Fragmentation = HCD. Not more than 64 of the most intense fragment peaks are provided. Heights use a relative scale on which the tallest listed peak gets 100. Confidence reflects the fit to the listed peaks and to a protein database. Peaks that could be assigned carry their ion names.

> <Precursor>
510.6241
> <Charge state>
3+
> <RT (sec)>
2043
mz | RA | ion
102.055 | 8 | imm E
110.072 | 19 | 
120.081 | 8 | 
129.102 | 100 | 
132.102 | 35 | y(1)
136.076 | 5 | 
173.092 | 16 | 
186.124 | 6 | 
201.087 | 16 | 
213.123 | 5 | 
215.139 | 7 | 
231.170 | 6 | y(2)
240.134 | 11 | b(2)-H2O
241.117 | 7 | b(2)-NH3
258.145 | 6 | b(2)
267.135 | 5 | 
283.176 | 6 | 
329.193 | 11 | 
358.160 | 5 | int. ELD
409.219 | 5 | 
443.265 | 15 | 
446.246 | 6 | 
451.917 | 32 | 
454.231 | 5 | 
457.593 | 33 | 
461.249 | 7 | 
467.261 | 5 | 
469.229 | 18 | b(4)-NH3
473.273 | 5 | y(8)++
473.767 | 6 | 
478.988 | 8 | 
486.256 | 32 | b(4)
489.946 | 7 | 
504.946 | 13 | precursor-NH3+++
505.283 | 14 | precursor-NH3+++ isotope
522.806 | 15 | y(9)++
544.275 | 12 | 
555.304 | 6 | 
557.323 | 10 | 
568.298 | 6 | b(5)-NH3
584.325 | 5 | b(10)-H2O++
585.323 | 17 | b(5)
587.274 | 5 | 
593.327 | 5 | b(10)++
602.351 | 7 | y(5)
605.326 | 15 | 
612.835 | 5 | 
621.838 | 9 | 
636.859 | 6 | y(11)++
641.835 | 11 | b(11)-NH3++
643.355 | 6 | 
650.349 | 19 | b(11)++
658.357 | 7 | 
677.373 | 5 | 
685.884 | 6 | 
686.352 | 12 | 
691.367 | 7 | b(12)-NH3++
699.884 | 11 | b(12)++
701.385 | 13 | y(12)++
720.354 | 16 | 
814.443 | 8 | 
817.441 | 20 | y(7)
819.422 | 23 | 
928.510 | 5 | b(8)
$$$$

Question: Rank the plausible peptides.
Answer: KELDVKSQKENVL
Conf.: 99%

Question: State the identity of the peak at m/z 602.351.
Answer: m/z 602.351 corresponds to y(5), i.e. the last 5 residues (KENVL), charge 1+.

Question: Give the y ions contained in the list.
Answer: y1, y2, y5, y7, y8, y9, y11 and y12.

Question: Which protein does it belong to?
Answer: Proliferation marker protein Ki-67 (MKI67, P46013), residues 246 to 258.